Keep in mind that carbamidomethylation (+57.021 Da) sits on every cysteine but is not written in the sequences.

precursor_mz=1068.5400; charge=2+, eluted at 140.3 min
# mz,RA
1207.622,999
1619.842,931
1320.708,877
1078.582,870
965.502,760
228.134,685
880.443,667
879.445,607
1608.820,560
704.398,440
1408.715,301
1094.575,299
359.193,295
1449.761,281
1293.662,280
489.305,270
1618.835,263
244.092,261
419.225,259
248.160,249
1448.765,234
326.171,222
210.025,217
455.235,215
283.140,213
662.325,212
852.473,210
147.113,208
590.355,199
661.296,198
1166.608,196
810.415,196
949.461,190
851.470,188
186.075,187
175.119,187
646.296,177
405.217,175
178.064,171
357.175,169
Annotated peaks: y1 +K 147.11; y2 +T 248.16; y4 +LQ 489.31; y5 +T 590.36; y6 +N 704.40; y7 +F 851.47; y8 +N 965.50; y9 +I 1078.58; y10 +E 1207.62; y11 +L 1320.71; y12 +Q 1448.77; y13 +C 1608.82; b2 +VQ 228.13; b3 +E 357.18; y3-17 359.19; y12+i 1449.76
First choice: VQEK[Carbamyl]CQLEINFNTLQTK 0.98
Molecular formula: C91H150N26O31S | Backbone bonds with an ion: 14 of 16 | Observed mass: 2135.065 Da

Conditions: The sample was obtained from Homo sapiens. Sample conditions: material: saphenous vein tissue; clinical group: varicose vein; extract: 0.5 M NaCl extract. For digestion, trypsin was used. How were the ions fragmented? By HCD.